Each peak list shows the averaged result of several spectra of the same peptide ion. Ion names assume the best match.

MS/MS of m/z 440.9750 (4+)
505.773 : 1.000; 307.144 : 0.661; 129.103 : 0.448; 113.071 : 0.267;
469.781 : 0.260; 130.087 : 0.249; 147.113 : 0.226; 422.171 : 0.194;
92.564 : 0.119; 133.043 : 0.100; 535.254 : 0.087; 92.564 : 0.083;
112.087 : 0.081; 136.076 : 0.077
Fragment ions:
ion	m/z
imm. R-NH3	112.09
y1-H2O	129.10
y1-NH3	130.09
imm. C(cam)	133.04
y1	147.11
y2	307.14
y3	422.17
b9++	505.77
y4	535.25
Assignment: RLEARPTADLCIDC(+57.02)K
Probability correct: 0.90
Modifications: carbamidomethylation on C14; Theoretical neutral mass: 1759.8709 Da; Matched intensity: 79%; From protein: RNA polymerase-binding transcription factor DksA (dksA, P0ABS1); Organism: Escherichia coli

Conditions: Origin (species): Escherichia coli. Fragmentation type: HCD.